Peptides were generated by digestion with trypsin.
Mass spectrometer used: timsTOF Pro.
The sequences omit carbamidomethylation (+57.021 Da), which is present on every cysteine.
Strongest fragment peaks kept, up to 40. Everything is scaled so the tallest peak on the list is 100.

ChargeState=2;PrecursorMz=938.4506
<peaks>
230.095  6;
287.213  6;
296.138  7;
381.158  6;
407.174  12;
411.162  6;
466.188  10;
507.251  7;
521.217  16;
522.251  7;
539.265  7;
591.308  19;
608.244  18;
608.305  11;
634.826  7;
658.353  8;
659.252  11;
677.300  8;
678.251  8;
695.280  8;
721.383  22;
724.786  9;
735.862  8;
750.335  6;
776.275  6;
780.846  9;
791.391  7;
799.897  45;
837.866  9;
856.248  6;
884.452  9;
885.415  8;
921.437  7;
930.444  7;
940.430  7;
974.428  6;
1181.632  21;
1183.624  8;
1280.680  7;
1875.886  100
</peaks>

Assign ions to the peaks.
1875.886 = precursor+, 721.383 = y6+, 1181.632 = y10+, 591.308 = y10++, 608.244 = b6+, 521.217 = b5+, 407.174 = b3+, 608.305 = y5+, 884.452 = y7+, 695.280 = b7+, 678.251 = b7-NH3+, 507.251 = y4+, 634.826 = y11++, 974.428 = b10-H2O+

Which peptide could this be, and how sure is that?
MFQGGSSPSIYITCTVK
Chance of being right: 99%
Close rivals: none found

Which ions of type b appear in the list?
b3, b5, b6 and b7.

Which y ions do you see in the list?
y4, y5, y6, y7, y10 and y11.